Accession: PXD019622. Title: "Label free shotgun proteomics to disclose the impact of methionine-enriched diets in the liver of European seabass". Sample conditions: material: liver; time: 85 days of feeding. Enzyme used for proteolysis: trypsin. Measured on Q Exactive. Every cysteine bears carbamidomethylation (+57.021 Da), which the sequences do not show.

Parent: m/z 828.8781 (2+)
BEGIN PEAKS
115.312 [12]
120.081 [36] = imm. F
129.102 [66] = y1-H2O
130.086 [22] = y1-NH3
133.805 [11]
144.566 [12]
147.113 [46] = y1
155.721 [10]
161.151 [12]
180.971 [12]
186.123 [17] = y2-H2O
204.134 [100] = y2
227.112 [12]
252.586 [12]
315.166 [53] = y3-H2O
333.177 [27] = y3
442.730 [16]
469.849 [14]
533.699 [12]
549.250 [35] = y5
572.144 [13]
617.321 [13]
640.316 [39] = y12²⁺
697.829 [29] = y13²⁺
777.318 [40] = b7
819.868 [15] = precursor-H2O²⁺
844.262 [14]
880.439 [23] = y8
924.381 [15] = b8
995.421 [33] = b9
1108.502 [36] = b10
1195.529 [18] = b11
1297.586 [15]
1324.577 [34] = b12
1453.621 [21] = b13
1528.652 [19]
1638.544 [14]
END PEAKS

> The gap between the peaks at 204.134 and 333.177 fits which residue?
Taking the difference yields 129.043, in agreement with glutamate (E), residue mass 129.043.

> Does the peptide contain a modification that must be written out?
No, none.

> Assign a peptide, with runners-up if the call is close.
FDDGRADFALSEEGK
Probability: 99%